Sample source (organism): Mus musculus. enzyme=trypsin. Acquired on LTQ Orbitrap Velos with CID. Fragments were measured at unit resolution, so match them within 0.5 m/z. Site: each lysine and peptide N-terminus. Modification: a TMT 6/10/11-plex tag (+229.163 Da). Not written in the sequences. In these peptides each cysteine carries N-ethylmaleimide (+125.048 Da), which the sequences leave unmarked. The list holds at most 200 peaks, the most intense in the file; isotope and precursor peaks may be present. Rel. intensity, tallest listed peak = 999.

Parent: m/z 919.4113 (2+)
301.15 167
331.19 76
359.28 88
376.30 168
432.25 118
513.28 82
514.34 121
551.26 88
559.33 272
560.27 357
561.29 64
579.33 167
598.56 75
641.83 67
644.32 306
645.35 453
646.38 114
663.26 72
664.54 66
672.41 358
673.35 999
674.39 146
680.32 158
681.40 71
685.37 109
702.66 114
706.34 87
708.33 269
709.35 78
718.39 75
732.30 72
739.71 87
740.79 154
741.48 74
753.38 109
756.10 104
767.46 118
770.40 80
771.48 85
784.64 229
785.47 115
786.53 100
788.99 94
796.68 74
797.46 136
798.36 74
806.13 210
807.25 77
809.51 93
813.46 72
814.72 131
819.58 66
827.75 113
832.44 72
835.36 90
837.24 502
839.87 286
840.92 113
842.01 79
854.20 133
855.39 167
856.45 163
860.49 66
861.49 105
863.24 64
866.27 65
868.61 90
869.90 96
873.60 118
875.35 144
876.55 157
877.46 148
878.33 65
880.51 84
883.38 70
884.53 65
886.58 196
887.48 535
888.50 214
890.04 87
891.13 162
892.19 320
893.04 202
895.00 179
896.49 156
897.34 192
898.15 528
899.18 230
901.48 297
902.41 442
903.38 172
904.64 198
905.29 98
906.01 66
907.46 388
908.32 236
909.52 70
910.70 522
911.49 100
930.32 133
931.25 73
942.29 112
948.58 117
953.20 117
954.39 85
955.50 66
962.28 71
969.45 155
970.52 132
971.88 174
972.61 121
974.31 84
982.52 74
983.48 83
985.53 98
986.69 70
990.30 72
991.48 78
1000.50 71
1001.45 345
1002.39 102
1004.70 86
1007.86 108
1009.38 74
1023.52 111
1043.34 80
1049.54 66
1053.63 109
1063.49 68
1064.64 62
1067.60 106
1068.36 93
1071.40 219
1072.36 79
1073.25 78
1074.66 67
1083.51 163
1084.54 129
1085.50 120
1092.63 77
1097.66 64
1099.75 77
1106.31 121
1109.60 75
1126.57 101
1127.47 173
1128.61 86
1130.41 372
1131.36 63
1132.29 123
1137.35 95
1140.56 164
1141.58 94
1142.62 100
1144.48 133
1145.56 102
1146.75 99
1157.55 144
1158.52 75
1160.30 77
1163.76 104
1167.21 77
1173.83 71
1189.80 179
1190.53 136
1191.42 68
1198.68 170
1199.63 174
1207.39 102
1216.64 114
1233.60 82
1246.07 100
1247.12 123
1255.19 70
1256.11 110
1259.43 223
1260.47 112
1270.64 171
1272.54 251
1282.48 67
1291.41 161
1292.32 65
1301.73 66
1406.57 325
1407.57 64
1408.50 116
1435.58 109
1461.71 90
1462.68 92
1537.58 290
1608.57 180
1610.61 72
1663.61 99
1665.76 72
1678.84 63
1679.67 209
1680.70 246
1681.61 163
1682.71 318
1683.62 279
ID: AMFEEAYSNYCR [almost certain]
Mods: only the fixed ones
Monoisotopic mass: 1836.8014 Da
Error: +3.6 ppm
Share of listed intensity explained: 17%
Backbone bonds with an ion: 11 of 11
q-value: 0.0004
Organism: Mus musculus
Measured neutral mass: 1836.808 Da
Stretches of unproven order: none
Interpreted peaks: prec-H2O²⁺ 910.70 | b5 837.24 | y8 1130.41 | y7 1001.45 | y10 1406.57 | y11 1537.58 | b4 708.33 | b9 1272.54 | y9 1259.43 | b7 1071.40 | b1 301.15 | b3 579.33 | y4 or a4 680.32 | y6 930.32 | b2 432.25 | y9+i 1260.47 | b10 1435.58 | y7+i 1002.39 | b11 1663.61 | a3 551.26 | b7+i 1072.36 | b4+i 709.35 | b8 1158.52 | y6+i 931.25 | y4-NH3 663.26 | y8+i 1131.36